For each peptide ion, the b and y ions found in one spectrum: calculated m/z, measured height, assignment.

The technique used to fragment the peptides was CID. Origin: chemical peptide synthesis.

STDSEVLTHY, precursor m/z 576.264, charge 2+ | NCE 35
182.081 0.224 "y1"
189.087 0.157 "b2"
304.114 0.098 "b3"
319.140 0.250 "y2"
381.195 0.005 "y6++"
391.146 0.104 "b4"
420.188 0.491 "y3"
482.225 0.041 "y8++"
485.727 0.687 "b9++"
520.189 0.225 "b5"
533.272 1.000 "y4"
619.257 0.337 "b6"
632.340 0.655 "y5"
732.341 0.233 "b7"
761.383 0.225 "y6"
833.389 0.131 "b8"
848.415 0.299 "y7"
963.442 0.793 "y8"
970.448 0.847 "b9"
1064.490 0.004 "y9"

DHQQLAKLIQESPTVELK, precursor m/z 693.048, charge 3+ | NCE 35
195.123 0.002 "y3++"
253.093 0.250 "b2"
255.109 0.005 "b4++"
260.197 0.131 "y2"
295.181 0.006 "y5++"
343.708 0.033 "y6++"
347.169 0.007 "b6++"
381.152 0.104 "b3"
387.224 0.013 "y7++"
389.239 0.057 "y3"
411.217 0.036 "b7++"
451.745 0.010 "y8++"
467.759 0.397 "b8++"
488.308 0.038 "y4"
509.210 0.114 "b4"
515.774 0.127 "y9++"
524.301 0.254 "b9++"
572.316 0.049 "y10++"
588.330 0.146 "b10++"
589.356 0.066 "y5"
622.294 0.240 "b5"
628.858 0.037 "y11++"
652.852 0.114 "b11++"
686.408 0.122 "y6"
693.331 0.010 "b6"
696.367 0.029 "b12++"
728.424 0.232 "y13++"
744.894 0.030 "b13++"
773.440 0.445 "y7"
784.967 0.250 "y14++"
795.418 0.073 "b14++"
821.426 0.110 "b7"
844.952 0.059 "b15++"
848.996 0.508 "y15++"
902.483 0.484 "y8"
909.473 0.405 "b16++"
913.025 1.000 "y16++"
934.510 0.108 "b8"
966.015 0.139 "b17++"
981.555 0.006 "y17++"
1030.542 0.484 "y9"
1047.595 0.127 "b9"
1143.626 0.140 "y10"
1175.653 0.020 "b10"
1256.710 0.054 "y11"
1304.696 0.020 "b11"
1384.805 0.008 "y12"
1391.728 0.021 "b12"
1455.842 0.003 "y13"
1488.781 0.001 "b13"
1568.926 0.003 "y14"
1589.828 0.001 "b14"

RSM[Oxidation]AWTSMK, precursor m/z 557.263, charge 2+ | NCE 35
244.140 0.034 "b2"
278.153 0.211 "y2"
324.650 0.389 "b5++"
362.178 0.007 "y6++"
365.185 0.205 "y3"
375.174 0.026 "b6++"
391.176 0.025 "b3"
435.696 0.025 "y7++"
462.213 0.073 "b4"
466.233 0.244 "y4"
484.210 0.047 "b8++"
648.292 0.292 "b5"
652.312 0.077 "y5"
723.349 0.056 "y6"
749.340 0.282 "b6"
836.372 0.675 "b7"
870.385 0.051 "y7"
957.417 0.071 "y8"
967.412 1.000 "b8"

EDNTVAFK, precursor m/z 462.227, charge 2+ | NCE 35
147.113 0.080 "y1"
232.647 0.001 "y4++"
245.077 0.018 "b2"
294.181 0.343 "y2"
340.192 0.023 "y6++"
359.120 0.004 "b3"
365.218 1.000 "y3"
460.167 0.001 "b4"
464.287 0.005 "y4"
559.236 0.010 "b5"
565.334 0.083 "y5"
630.273 0.006 "b6"
679.377 0.064 "y6"
777.341 0.007 "b7"
794.404 0.005 "y7"

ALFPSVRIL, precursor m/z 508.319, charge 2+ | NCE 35
185.128 0.081 "b2"
245.186 0.018 "y2"
294.197 0.002 "y5++"
332.197 0.292 "b3"
342.724 0.279 "y6++"
386.229 0.012 "b7++"
401.287 0.031 "y3"
416.258 1.000 "y7++"
429.250 0.031 "b4"
442.771 0.052 "b8++"
472.800 0.004 "y8++"
500.355 0.013 "y4"
516.282 0.003 "b5"
587.388 0.044 "y5"
615.350 0.014 "b6"
684.440 0.855 "y6"
771.451 0.019 "b7"
831.509 0.130 "y7"
884.535 0.021 "b8"
944.593 0.001 "y8"

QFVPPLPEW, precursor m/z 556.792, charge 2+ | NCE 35
205.097 0.102 "y1"
276.134 0.047 "b2"
334.140 0.013 "y2"
375.203 0.219 "b3"
431.193 1.000 "y3"
472.255 0.037 "b4"
569.308 0.015 "b5"
641.329 0.005 "y5"
682.392 0.905 "b6"
738.382 0.315 "y6"
779.445 0.021 "b7"
837.451 0.008 "y7"
908.488 0.237 "b8"

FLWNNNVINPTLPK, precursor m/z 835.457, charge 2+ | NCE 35
244.166 0.208 "y2"
261.160 0.016 "b2"
357.250 0.111 "y3"
391.742 0.004 "y7++"
441.276 0.009 "y8++"
447.239 0.048 "b3"
458.297 0.027 "y4"
498.298 0.006 "y9++"
555.319 1.000 "y10++"
555.350 1.000 "y5"
561.282 0.060 "b4"
612.341 0.018 "y11++"
669.393 0.768 "y6"
675.325 0.078 "b5"
705.380 0.727 "y12++"
761.922 0.033 "y13++"
782.477 0.780 "y7"
789.368 0.073 "b6"
881.545 0.227 "y8"
888.436 0.167 "b7"
995.588 0.213 "y9"
1001.520 0.191 "b8"
1109.631 0.227 "y10"
1115.563 0.375 "b9"
1212.616 0.013 "b10"
1223.674 0.284 "y11"
1313.664 0.091 "b11"
1409.754 0.401 "y12"
1426.748 0.667 "b12"
1522.838 0.005 "y13"
1523.801 0.006 "b13"

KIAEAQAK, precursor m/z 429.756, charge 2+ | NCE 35
147.113 0.570 "y1"
209.126 0.002 "y4++"
218.150 0.006 "y2"
221.637 0.003 "b4++"
242.186 1.000 "b2"
257.155 0.014 "b5++"
309.166 0.010 "y6++"
313.223 0.018 "b3"
321.184 0.004 "b6++"
356.703 0.068 "b7++"
365.708 0.022 "y7++"
417.246 0.012 "y4"
442.266 0.012 "b4"
513.303 0.002 "b5"
546.288 0.015 "y5"
617.325 0.037 "y6"
641.362 0.017 "b6"
712.399 0.885 "b7"
730.409 0.183 "y7"

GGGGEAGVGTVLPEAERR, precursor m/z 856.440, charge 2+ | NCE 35
331.220 0.200 "y2"
358.136 0.015 "b5"
429.173 0.031 "b6"
460.263 0.011 "y3"
486.194 0.038 "b7"
531.300 0.243 "y4"
535.801 0.041 "y9++"
564.312 0.076 "y10++"
585.263 0.065 "b8"
613.846 0.085 "y11++"
642.284 0.167 "b9"
642.357 0.167 "y12++"
660.342 0.025 "y5"
677.875 1.000 "y13++"
742.397 0.047 "y14++"
743.332 0.028 "b10"
757.395 0.269 "y6"
769.384 0.017 "b17++"
770.908 0.116 "y15++"
799.418 0.234 "y16++"
827.929 0.061 "y17++"
842.400 0.041 "b11"
870.479 0.086 "y7"
955.484 0.088 "b12"
969.548 0.048 "y8"
1052.537 0.050 "b13"
1070.595 0.046 "y9"
1127.617 0.145 "y10"
1181.580 0.114 "b14"
1226.685 0.021 "y11"
1252.617 0.015 "b15"
1283.707 0.029 "y12"
1354.744 0.009 "y13"
1381.659 0.142 "b16"
1537.760 0.193 "b17"

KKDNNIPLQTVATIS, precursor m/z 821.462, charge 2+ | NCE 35
257.197 0.003 "b2"
320.182 0.003 "y3"
372.224 0.007 "b3"
391.219 0.007 "y4"
486.267 0.010 "b4"
490.287 0.005 "y5"
526.298 0.007 "b9++"
576.822 0.006 "b10++"
591.335 0.011 "y6"
600.310 0.014 "b5"
626.356 0.046 "b11++"
661.875 0.115 "b12++"
712.399 0.277 "b13++"
713.394 0.519 "b6"
719.393 0.013 "y7"
757.415 0.005 "y14++"
768.941 1.000 "b14++"
810.447 0.009 "b7"
832.477 0.001 "y8"
923.531 0.035 "b8"
929.530 0.159 "y9"
1042.614 0.009 "y10"
1051.589 0.072 "b9"
1152.637 0.034 "b10"
1156.657 0.001 "y11"
1251.706 0.069 "b11"
1270.700 0.009 "y12"
1322.743 0.039 "b12"
1385.727 0.001 "y13"
1423.790 0.004 "b13"
1513.822 0.006 "y14"

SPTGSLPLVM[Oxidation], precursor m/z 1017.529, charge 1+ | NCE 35
286.140 0.001 "b3"
343.161 0.008 "b4"
378.206 0.010 "y3"
430.193 0.006 "b5"
475.258 1.000 "y4"
543.277 0.117 "b6"
588.343 0.072 "y5"
640.330 0.018 "b7"
675.375 0.006 "y6"
732.396 0.035 "y7"
753.414 0.129 "b8"
833.444 0.059 "y8"
852.483 0.569 "b9"
930.496 0.011 "y9"

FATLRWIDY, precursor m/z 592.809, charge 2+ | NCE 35
182.081 0.109 "y1"
219.113 0.100 "b2"
295.176 0.004 "b5++"
297.108 0.574 "y2"
320.160 0.069 "b3"
388.216 0.010 "b6++"
410.192 0.043 "y3"
433.232 0.026 "y6++"
433.245 0.026 "b4"
444.758 0.030 "b7++"
483.756 0.129 "y7++"
502.272 0.608 "b8++"
519.274 0.010 "y8++"
589.346 0.001 "b5"
596.271 0.007 "y4"
752.373 0.183 "y5"
775.425 0.131 "b6"
865.457 0.097 "y6"
888.509 1.000 "b7"
966.504 0.344 "y7"
1003.536 0.290 "b8"
1037.542 0.024 "y8"

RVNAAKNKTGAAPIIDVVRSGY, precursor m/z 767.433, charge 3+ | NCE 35
239.103 0.004 "y2"
256.177 0.007 "b2"
291.156 0.002 "y5++"
326.135 0.008 "y3"
370.220 0.020 "b3"
377.720 0.015 "b7++"
398.203 0.003 "y7++"
441.767 0.145 "b8++"
482.236 0.044 "y4"
492.291 0.044 "b9++"
511.287 0.018 "y9++"
512.294 0.112 "b5"
520.802 0.041 "b10++"
556.320 0.127 "b11++"
559.814 0.071 "y10++"
581.304 0.067 "y5"
591.839 0.820 "b12++"
595.332 0.024 "y11++"
630.851 0.007 "y12++"
640.365 0.196 "b13++"
640.389 0.196 "b6"
659.362 0.092 "y13++"
680.373 0.174 "y6"
696.907 0.154 "b14++"
709.886 0.017 "y14++"
753.449 0.103 "b15++"
754.432 0.068 "b7"
773.933 0.007 "y15++"
795.400 0.168 "y7"
810.963 0.206 "b16++"
830.954 0.012 "y16++"
860.497 0.062 "b17++"
882.527 0.074 "b8"
895.002 0.016 "y17++"
908.484 0.212 "y8"
930.521 0.010 "y18++"
983.574 0.022 "b9"
988.082 0.015 "b19++"
1021.568 0.068 "y9"
1031.598 0.006 "b20++"
1040.596 0.007 "b10"
1072.595 0.016 "y21++"
1111.633 0.026 "b11"
1118.620 1.000 "y10"
1182.670 0.105 "b12"
1189.658 0.110 "y11"
1260.695 0.034 "y12"
1279.723 0.002 "b13"
1317.716 0.113 "y13"
1418.764 0.067 "y14"
1546.859 0.002 "y15"
1620.918 0.001 "b16"
1660.902 0.001 "y16"

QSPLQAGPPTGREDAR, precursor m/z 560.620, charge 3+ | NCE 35
175.119 0.017 "y1"
181.095 0.001 "y3++"
216.098 0.060 "b2"
245.616 0.008 "y4++"
246.156 0.262 "y2"
313.151 0.007 "b3"
352.178 0.025 "y6++"
361.183 0.011 "y3"
402.702 0.013 "y7++"
426.235 0.060 "b4"
451.228 0.034 "y8++"
490.226 0.053 "y4"
499.754 0.512 "y9++"
528.265 0.929 "y10++"
563.784 0.097 "y11++"
625.330 0.016 "b6"
627.813 0.279 "y12++"
646.327 0.011 "y5"
660.339 0.015 "b13++"
682.352 0.030 "b7"
684.355 0.060 "y13++"
703.348 0.019 "y6"
717.852 0.134 "b14++"
732.881 1.000 "y14++"
753.371 0.028 "b15++"
776.397 0.038 "y15++"
779.405 0.003 "b8"
876.457 0.018 "b9"
901.449 0.002 "y8"
1034.526 0.002 "b11"